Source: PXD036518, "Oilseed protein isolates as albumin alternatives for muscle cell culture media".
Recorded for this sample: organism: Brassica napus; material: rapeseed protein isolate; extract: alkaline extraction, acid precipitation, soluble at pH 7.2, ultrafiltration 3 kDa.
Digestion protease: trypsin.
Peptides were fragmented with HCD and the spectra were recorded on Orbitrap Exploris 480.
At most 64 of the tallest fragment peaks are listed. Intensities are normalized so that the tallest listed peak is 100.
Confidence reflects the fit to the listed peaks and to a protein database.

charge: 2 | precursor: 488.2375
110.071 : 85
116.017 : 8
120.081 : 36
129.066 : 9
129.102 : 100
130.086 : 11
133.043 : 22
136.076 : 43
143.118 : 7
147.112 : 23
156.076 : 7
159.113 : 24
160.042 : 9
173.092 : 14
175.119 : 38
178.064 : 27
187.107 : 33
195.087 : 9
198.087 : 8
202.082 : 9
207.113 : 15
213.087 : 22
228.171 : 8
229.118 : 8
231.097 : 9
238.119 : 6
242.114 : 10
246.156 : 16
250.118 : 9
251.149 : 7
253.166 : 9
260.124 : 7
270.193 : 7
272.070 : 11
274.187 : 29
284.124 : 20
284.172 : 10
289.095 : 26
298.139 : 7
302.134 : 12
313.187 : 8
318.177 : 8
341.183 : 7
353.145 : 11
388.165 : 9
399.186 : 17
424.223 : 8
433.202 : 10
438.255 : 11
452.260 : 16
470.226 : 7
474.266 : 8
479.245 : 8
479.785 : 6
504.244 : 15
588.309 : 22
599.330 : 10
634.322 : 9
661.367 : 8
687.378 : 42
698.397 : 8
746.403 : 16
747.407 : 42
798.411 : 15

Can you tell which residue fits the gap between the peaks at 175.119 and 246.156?
The separation is 71.037, consistent with alanine (A) at residue mass 71.037.

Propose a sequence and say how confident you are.
1. C[Carbamidomethyl]QVNVEAR: 0.98

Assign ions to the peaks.
175.119 → y1
246.156 → y2
474.266 → y4
588.309 → y5
687.378 → y6
289.095 → b2
388.165 → b3
798.411 → y7-NH3
272.070 → b2-NH3
133.043 → a1

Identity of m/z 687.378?
The peak at m/z 687.378 comes from y6, that is, the last 6 residues (VNVEAR), charge 1+.